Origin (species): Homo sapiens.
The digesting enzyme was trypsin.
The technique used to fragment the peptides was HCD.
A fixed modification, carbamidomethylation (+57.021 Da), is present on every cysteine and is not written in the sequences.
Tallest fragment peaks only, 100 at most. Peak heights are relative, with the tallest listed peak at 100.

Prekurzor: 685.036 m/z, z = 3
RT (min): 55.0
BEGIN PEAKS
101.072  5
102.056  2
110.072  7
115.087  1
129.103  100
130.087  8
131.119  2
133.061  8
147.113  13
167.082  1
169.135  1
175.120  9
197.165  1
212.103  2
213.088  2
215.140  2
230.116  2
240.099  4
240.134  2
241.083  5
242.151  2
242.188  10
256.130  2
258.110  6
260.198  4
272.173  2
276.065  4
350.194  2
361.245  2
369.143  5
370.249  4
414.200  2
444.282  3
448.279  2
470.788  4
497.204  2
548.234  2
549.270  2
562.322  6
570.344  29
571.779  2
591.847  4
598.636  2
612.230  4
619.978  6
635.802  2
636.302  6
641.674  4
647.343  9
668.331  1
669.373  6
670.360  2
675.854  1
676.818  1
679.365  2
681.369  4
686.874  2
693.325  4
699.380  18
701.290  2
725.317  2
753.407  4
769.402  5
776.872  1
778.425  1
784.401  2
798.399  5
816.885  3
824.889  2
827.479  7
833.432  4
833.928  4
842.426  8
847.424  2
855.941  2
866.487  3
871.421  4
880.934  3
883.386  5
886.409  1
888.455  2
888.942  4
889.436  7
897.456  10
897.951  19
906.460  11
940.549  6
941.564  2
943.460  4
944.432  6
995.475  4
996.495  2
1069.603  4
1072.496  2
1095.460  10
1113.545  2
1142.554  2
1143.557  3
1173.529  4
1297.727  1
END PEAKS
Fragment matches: 147.113 [y1 +K] | 260.198 [y2 +L] | 361.245 [y3 +T] | 448.279 [y4 +S] | 562.322 [y5 +N] | 699.380 [y6 +H] | 350.194 [y6^2+] | 827.479 [y7 +K] | 940.549 [y8 +L] | 470.788 [y8^2+] | 1069.603 [y9 +E] | 591.847 [y10^2+ +L] | 1297.727 [y11 +D] | 842.426 [y14^2+ +EQE] | 906.460 [y15^2+ +Q] | 647.343 [y16^3+ +K] | 242.188 [b2 +IK] | 370.249 [b3 +Q] | 871.421 [b7] | 1113.545 [b9 +LE] | 897.456 [b15^2+] | 129.103 [y1-H2O] | 130.087 [y1-NH3] | 681.369 [y6-H2O] | 769.402 [y13-NH3^2+] | 833.432 [y14-H2O^2+] | 833.928 [y14-NH3^2+] | 897.951 [y15-NH3^2+] | 888.455 [b15-H2O^2+] | 888.942 [b15-NH3^2+] | 679.365 [prec-NH3^3+] | 101.072 [immonium Q] | 102.056 [immonium E] | 110.072 [immonium H] | 889.436 [b15-NH3^2+ iso1]
Ranked matches:
  IKQEQEDLELKHNSTLK, almost certain
Mods: none; Formula: C88H149N25O31; Share of listed intensity explained: 58%; Bonds covered: 14 of 16; Species: Homo sapiens; Measured neutral mass: 2052.086 Da; Order not shown by the fragments: E4-E6